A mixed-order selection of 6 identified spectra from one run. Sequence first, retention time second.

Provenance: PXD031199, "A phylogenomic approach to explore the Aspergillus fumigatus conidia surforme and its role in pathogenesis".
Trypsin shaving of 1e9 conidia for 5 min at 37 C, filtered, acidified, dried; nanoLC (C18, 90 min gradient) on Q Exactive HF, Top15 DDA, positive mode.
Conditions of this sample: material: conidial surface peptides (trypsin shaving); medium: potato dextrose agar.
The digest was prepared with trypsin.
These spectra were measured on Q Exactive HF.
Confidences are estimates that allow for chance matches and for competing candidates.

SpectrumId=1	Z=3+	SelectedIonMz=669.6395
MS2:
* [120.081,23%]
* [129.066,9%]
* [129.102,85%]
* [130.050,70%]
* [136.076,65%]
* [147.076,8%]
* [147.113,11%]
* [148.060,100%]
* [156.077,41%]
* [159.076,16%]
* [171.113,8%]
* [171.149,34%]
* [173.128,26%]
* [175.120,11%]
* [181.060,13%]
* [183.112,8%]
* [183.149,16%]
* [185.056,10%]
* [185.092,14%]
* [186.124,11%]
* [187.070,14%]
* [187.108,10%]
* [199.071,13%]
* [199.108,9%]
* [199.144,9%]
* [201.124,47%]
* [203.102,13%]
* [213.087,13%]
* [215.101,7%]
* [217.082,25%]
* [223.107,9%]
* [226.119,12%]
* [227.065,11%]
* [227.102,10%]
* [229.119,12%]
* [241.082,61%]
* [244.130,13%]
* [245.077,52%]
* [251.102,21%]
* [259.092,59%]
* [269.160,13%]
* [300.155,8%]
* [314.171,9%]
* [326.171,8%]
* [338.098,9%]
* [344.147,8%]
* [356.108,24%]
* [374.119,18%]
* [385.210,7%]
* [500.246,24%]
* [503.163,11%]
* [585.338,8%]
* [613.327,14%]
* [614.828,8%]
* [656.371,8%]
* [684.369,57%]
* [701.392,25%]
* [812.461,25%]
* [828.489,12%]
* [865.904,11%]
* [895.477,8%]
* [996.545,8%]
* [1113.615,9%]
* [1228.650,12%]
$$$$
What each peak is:
  148.060 y1
  229.119 b2
  344.147 b3
  500.246 b4
  613.327 b5
  684.369 b6
  812.461 b7
  1113.615 b10
  1228.650 b11
  614.828 b11++
  865.904 b15++
  130.050 y1-H2O
  259.092 y2-H2O
  374.119 y3-H2O
  503.163 y4-H2O
  996.545 b9-H2O
  201.124 a2
  585.338 a5
  656.371 a6
Likeliest peptide: DLDRIAKTTVDEEEDEE
Estimated probability: 99%
Alternatives: none found
Elution time: 42.7 minutes

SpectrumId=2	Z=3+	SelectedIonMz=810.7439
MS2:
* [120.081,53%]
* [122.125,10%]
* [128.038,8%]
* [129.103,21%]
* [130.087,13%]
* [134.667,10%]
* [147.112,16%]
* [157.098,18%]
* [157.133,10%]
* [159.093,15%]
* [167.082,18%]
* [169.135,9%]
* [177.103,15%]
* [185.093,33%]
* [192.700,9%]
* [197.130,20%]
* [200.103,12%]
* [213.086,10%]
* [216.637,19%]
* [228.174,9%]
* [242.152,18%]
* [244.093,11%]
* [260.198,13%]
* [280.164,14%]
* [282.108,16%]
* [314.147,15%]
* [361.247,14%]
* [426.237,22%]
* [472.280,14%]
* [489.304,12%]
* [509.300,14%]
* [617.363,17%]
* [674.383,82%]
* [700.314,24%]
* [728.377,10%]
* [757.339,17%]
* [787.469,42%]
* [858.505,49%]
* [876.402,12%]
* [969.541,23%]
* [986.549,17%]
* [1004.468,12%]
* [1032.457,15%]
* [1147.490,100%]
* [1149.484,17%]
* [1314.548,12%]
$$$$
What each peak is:
  147.112 y1
  260.198 y2
  361.247 y3
  489.304 y4
  617.363 y6
  674.383 y7
  787.469 y8
  858.505 y9
  700.314 b6
  757.339 b7
  1032.457 b10
  1147.490 b11
  129.103 y1-H2O
  130.087 y1-NH3
  472.280 y4-NH3
  969.541 y10-NH3
  1314.548 b13-NH3
  1004.468 a10
  157.098 int PS-CO
  167.082 int PS-H2O
  185.093 int PS
  200.103 int QA
  213.086 int DP
  242.152 int LQ
  244.093 int GAD
  314.147 int GGAQ
  426.237 int PSLQ
  120.081 immonium F
  159.093 immonium W
Likeliest peptide: GGRNWEGFGADPSLQAIGGAQTIK
Estimated probability: 99%
Alternatives: none found
Elution time: 57.6 minutes

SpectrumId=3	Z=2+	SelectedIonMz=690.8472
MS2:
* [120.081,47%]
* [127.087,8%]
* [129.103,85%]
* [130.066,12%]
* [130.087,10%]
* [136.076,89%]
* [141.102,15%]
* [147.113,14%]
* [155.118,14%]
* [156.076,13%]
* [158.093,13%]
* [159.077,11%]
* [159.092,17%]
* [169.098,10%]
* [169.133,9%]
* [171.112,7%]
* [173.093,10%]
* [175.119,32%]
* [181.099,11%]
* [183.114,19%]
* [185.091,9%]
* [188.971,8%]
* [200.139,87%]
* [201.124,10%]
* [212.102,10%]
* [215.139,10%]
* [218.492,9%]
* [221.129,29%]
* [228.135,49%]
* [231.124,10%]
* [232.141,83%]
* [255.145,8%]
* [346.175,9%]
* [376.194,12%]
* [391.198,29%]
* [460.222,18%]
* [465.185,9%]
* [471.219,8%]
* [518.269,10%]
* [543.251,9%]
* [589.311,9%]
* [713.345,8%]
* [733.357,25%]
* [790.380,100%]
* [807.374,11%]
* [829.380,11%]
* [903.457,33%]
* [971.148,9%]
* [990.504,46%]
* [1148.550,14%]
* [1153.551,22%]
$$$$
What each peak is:
  175.119 y1
  232.141 y2
  376.194 y4
  518.269 y6
  589.311 y7
  733.357 y9
  790.380 y10
  903.457 y11
  990.504 y12
  1153.551 y13
  228.135 b2
  391.198 b3
  158.093 y1-NH3
  460.222 b4-H2O
  200.139 a2
  159.077 int SA
  171.112 int IG
  183.114 int SI-H2O
  201.124 int SI
  136.076 immonium Y
Likeliest peptide: NLYSIGGSAAAGSGR
Estimated probability: 99%
Alternatives: none found
Elution time: 41.8 minutes

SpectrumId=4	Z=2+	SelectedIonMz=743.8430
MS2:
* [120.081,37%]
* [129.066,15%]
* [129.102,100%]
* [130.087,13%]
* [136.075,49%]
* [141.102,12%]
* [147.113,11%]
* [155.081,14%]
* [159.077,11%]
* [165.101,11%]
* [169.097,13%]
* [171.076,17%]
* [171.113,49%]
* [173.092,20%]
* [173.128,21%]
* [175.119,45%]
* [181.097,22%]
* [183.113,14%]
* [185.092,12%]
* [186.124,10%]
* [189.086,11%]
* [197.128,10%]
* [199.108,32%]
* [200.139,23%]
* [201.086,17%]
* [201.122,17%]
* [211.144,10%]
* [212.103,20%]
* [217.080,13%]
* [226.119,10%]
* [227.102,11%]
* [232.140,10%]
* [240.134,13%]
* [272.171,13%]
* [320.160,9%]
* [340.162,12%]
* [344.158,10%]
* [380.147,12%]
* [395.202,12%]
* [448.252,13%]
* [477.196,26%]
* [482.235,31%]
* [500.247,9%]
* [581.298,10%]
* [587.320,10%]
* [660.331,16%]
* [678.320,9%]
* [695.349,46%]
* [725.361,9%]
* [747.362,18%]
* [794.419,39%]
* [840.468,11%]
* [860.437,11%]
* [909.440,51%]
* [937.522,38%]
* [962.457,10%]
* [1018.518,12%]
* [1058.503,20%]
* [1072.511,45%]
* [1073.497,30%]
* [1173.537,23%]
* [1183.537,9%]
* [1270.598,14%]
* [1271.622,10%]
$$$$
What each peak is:
  175.119 y1
  232.140 y2
  395.202 y3
  482.235 y4
  581.298 y5
  695.349 y6
  794.419 y7
  909.440 y8
  1072.511 y9
  1173.537 y10
  1270.598 y11
  217.080 b2
  678.320 y6-NH3
  189.086 a2
  380.147 int TYD
  477.196 int DPTY
  136.075 immonium Y
Likeliest peptide: TDPTYDVNVSYGR
Estimated probability: 99%
Alternatives: none found
Elution time: 41.1 minutes

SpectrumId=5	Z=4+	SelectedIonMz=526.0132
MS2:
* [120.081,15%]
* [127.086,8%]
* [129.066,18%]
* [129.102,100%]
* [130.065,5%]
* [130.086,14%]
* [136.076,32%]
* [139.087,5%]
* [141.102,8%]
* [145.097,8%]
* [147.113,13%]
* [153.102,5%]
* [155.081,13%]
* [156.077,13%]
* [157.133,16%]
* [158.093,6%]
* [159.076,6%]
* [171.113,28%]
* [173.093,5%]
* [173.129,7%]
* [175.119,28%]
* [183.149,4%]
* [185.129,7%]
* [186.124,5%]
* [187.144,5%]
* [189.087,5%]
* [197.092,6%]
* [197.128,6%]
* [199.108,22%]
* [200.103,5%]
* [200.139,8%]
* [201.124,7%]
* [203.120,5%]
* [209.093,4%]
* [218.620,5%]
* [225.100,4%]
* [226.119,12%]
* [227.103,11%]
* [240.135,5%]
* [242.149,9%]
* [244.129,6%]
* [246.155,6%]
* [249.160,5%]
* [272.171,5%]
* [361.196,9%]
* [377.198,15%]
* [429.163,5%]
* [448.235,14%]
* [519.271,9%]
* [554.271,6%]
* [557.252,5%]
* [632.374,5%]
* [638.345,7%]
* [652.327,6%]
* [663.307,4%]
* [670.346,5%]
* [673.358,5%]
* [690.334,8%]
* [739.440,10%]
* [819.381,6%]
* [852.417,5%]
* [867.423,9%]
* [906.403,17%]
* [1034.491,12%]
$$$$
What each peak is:
  175.119 y1
  246.155 y2
  377.198 y3
  448.235 y4
  519.271 y5
  690.334 y7
  819.381 y8
  906.403 y9
  1034.491 y10
  638.345 y12++
  852.417 y16++
  129.066 b2
  200.103 b3
  158.093 y1-NH3
  226.119 int GAP
  429.163 int PESD
  557.252 int PESDK
Likeliest peptide: AGAPTPESDKLKSEGNAAMAR
Estimated probability: 99%
Alternatives: none found
Elution time: 32.2 minutes

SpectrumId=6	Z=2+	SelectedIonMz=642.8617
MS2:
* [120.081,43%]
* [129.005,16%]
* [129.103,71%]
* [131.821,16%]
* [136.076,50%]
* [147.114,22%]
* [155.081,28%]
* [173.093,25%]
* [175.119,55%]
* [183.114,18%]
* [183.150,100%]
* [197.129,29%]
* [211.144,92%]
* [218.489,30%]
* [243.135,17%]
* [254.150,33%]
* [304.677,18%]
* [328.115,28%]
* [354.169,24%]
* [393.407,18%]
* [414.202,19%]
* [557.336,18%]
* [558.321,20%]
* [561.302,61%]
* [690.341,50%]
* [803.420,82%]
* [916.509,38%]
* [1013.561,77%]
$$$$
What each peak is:
  175.119 y1
  561.302 y5
  690.341 y6
  803.420 y7
  916.509 y8
  1013.561 y9
  173.093 b2
  155.081 b2-H2O
  254.150 b3-H2O
  183.150 int PL-CO
  197.129 int VP
  211.144 int PL
  243.135 int IE
Likeliest peptide: ATVPLIEGSLER
Estimated probability: 99%
Alternatives: none found
Elution time: 52.0 minutes